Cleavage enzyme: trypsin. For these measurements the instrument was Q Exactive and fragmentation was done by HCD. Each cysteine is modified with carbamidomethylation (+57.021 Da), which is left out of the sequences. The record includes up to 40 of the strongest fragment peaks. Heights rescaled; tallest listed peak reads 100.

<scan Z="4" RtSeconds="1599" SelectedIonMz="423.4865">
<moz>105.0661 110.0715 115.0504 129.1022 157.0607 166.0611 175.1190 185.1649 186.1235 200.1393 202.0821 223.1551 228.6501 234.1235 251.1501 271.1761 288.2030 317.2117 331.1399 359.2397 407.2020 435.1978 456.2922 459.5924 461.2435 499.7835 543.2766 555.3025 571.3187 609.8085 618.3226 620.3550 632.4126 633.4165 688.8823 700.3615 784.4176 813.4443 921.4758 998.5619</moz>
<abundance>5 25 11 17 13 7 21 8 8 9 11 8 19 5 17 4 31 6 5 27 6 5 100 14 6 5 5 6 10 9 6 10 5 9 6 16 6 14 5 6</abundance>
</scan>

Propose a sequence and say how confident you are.
SNIHLQGKLEDPAIR
P(correct): 99%
Could also be: n/a

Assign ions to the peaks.
110.0715 is immonium H, 175.1190 is y1, 186.1235 is internal GK, 202.0821 is b2, 223.1551 is internal IH-28, 228.6501 is y4(2+), 251.1501 is internal IH, 271.1761 is y2-17, 288.2030 is y2, 359.2397 is y3, 435.1978 is b4-17, 456.2922 is y4, 459.5924 is y12(3+), 499.7835 is y9(2+), 555.3025 is y10-17(2+), 571.3187 is y5, 609.8085 is b11-17(2+), 618.3226 is b11(2+), 620.3550 is y11(2+), 688.8823 is y12(2+), 700.3615 is y6, 813.4443 is y7, 998.5619 is y9